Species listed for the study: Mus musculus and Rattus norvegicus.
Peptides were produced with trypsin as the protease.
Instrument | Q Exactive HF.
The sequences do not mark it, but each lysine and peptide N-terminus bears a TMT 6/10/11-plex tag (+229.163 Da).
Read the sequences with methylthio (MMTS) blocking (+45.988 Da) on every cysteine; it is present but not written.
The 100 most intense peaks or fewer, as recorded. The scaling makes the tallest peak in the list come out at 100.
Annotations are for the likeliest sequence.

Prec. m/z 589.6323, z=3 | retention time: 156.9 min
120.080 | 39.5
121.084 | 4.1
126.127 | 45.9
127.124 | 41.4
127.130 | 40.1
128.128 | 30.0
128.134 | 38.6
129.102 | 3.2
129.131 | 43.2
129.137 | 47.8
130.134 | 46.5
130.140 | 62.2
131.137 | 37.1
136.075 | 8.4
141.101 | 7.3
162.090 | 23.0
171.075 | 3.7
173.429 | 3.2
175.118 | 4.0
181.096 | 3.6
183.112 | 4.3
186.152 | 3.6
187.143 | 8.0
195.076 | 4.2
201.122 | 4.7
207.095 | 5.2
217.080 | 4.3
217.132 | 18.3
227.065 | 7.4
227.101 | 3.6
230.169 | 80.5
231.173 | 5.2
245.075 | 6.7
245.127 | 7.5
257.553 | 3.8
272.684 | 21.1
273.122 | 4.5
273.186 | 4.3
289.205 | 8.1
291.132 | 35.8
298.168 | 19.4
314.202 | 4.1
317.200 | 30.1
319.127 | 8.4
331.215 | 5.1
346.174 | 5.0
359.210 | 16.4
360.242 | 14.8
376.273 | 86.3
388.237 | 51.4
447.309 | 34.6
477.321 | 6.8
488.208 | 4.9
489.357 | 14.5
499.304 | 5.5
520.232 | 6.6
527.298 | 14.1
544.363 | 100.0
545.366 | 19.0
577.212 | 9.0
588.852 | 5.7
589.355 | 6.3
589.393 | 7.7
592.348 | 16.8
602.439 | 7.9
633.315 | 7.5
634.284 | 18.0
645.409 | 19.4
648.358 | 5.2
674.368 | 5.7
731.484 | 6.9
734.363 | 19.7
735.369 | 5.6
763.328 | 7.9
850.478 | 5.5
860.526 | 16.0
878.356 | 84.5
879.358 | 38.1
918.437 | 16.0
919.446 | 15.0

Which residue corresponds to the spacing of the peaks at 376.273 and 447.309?
A residue mass of 71.037, that of alanine (A), matches the observed gap of 71.036.

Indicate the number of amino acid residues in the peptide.
12 residues in total.

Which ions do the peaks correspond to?
Imm-F (120.080); Imm-F isotope (121.084); tag reporter (126.127); tag reporter (127.124); tag reporter (127.130); tag reporter (128.128); tag reporter (128.134); tag reporter (129.131); tag reporter (129.137); tag reporter (130.134); tag reporter (130.140); tag reporter (131.137); internal-ED-CO (217.080); internal-PF-CO (217.132); internal-ED-H2O (227.065); tag ion (230.169); tag ion isotope (231.173); internal-ED (245.075); internal-PF (245.127); y3++ (272.684); y3++ isotope (273.186); a1 (289.205); y4-H2O++ (314.202); b1 (317.200); internal-PFT (346.174); a2 (360.242); y1 (376.273); b2 (388.237); y2 (447.309); y3 (544.363); y3 isotope (545.366); b4 (634.284); y4 (645.409); b5 (763.328); b6 (878.356); b6 isotope (879.358)

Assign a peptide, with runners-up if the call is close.
SAPCEDPFTPAK 99%